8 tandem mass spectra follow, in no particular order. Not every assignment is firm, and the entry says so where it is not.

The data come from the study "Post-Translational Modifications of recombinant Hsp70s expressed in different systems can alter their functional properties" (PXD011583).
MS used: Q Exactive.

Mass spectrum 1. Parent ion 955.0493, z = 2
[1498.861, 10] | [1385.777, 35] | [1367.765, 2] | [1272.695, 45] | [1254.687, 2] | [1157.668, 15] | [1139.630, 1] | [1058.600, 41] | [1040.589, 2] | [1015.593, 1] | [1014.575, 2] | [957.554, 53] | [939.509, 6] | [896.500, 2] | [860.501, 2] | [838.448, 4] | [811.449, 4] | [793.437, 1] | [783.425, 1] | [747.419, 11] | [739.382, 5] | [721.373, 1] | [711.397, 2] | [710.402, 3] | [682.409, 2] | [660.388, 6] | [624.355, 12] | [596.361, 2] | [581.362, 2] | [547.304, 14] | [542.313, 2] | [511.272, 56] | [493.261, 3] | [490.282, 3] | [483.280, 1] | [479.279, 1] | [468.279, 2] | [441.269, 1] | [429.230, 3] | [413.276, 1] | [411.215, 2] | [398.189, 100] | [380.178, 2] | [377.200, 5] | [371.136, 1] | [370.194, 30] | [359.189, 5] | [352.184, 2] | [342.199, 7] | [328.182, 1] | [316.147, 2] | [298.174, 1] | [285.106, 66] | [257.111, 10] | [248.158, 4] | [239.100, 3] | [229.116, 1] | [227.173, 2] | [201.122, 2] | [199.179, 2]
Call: not identified
Precursor neutral mass: 1908.084 Da

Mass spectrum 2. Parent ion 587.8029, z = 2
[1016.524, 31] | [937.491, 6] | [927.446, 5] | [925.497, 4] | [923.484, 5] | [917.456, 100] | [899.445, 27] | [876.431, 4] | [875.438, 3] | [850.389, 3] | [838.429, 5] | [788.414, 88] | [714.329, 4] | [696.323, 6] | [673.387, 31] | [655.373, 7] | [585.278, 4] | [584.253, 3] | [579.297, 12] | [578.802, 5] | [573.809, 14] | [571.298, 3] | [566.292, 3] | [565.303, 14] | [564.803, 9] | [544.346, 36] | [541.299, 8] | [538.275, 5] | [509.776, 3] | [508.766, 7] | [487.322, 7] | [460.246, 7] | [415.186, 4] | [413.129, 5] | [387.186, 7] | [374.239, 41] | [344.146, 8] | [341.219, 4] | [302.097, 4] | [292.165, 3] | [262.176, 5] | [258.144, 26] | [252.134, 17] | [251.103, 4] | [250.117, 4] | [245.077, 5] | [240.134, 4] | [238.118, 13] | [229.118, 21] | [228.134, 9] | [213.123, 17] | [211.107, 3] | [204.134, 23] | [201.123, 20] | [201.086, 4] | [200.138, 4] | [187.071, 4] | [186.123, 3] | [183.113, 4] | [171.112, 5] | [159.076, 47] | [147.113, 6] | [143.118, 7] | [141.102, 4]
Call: SAVEDEGLK[Acetyl]GK, confident
Elemental formula: C49H83N13O20; Precursor neutral mass: 1173.591 Da
Peak annotations:
147.11 y1+
204.13 y2+
374.24 y3+
487.32 y4+
544.35 y5+
673.39 y6+
788.41 y7+
917.46 y8+
1016.52 y9+
508.77 y9++
159.08 b2+
258.14 b3+
387.19 b4+
186.12 y2-H2O+
655.37 y6-H2O+
899.45 y8-H2O+
240.13 b3-H2O+
171.11 int AV
187.07 int EG
200.14 int K[Acetyl]G-CO
201.12 int VE-CO
211.11 int VE-H2O
228.13 int K[Acetyl]G
229.12 int VE
245.08 int ED
302.10 int DEG
341.22 int GLK[Acetyl]
344.15 int VED
415.19 int AVED
143.12 Imm-K(ac)

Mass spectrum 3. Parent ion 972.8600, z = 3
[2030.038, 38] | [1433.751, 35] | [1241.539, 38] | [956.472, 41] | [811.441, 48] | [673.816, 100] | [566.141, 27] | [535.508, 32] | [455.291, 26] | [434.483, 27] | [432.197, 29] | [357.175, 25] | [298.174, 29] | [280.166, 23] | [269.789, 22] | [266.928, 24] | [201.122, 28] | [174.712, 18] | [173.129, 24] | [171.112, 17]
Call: no reliable match
Precursor neutral mass: 2915.558 Da

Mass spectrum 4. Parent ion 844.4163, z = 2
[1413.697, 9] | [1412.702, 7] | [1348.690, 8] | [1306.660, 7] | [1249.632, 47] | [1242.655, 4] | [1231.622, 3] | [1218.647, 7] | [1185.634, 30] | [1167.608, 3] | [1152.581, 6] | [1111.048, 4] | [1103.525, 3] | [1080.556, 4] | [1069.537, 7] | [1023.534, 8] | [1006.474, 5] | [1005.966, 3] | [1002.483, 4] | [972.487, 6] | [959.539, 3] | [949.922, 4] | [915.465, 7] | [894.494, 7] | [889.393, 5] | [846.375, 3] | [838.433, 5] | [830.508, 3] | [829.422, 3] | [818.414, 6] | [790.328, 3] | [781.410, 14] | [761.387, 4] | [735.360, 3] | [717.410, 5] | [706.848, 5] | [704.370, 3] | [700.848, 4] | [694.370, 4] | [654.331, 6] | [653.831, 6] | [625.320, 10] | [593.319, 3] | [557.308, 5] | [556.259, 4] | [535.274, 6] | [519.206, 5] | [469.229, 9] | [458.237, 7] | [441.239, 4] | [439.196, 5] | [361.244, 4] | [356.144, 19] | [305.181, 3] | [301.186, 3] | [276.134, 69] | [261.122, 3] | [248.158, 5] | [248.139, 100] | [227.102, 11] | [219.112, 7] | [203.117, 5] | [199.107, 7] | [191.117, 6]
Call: unassigned
Precursor neutral mass: 1686.818 Da

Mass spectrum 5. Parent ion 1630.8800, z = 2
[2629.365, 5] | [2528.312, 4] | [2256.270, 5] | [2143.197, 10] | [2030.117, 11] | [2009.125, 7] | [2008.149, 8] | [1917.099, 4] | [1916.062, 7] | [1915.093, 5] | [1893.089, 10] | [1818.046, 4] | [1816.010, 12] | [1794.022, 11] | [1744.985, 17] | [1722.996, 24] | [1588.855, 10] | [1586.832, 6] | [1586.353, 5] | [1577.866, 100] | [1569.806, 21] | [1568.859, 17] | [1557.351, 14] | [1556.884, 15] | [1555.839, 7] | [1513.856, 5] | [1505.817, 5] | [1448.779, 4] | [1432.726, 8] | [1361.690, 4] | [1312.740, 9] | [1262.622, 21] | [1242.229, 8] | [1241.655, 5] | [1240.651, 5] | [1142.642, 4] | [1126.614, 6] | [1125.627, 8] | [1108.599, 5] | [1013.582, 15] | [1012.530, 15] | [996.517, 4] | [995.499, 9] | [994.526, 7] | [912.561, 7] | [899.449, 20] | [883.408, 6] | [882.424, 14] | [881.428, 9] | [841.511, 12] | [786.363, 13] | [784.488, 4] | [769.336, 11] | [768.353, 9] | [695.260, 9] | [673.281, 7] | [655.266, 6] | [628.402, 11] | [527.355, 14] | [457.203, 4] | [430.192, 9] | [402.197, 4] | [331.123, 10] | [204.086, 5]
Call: no peptide assigned
Precursor neutral mass: 3259.745 Da

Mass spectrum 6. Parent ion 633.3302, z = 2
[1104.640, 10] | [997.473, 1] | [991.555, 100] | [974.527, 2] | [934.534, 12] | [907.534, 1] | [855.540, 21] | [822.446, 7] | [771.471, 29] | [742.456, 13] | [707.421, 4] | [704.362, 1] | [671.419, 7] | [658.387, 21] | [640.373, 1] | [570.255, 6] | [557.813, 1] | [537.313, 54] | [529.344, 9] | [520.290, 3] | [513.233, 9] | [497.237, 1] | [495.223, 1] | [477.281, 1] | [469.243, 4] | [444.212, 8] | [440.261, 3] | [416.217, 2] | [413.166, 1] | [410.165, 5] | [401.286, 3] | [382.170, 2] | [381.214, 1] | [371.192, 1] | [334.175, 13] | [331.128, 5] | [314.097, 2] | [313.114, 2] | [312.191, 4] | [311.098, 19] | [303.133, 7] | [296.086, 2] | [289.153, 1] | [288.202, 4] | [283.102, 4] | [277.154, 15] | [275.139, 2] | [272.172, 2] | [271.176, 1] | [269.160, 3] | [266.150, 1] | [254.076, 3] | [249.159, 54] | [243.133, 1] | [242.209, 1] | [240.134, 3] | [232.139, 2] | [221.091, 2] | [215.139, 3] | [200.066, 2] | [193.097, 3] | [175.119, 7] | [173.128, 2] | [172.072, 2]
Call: none found
Precursor neutral mass: 1264.646 Da

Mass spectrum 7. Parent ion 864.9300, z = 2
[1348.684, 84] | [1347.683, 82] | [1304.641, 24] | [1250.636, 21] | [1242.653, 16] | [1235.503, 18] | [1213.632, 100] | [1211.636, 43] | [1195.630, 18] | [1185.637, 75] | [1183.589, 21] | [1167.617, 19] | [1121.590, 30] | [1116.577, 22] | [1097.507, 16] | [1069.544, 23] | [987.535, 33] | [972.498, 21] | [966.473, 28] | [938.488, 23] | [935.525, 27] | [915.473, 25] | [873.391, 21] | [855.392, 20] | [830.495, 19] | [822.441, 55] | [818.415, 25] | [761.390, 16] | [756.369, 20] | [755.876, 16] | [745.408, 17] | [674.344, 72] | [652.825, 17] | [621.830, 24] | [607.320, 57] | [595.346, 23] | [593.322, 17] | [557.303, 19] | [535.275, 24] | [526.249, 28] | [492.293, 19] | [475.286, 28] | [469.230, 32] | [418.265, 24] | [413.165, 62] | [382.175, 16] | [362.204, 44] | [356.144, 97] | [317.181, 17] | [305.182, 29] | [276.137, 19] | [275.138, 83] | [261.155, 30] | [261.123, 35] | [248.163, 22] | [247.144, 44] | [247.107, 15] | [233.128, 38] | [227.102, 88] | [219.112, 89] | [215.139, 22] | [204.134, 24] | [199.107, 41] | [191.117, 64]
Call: none found
Precursor neutral mass: 1727.845 Da

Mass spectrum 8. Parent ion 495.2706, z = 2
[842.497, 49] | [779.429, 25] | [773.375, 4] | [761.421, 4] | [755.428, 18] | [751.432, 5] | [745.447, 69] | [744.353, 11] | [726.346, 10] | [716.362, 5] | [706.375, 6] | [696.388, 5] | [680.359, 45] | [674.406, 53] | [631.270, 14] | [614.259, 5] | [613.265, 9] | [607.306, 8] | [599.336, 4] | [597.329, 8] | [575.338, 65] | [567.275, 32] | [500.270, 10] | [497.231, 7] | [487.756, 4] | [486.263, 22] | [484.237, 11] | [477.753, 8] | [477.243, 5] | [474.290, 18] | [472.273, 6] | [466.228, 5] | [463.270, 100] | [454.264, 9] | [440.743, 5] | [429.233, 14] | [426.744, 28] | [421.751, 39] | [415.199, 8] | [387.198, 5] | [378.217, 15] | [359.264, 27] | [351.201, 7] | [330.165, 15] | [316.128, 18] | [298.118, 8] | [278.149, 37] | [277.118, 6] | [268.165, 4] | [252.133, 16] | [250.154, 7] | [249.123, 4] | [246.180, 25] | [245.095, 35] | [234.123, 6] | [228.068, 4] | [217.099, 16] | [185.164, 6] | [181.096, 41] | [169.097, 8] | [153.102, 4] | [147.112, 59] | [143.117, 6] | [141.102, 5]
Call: not identified
Precursor neutral mass: 988.527 Da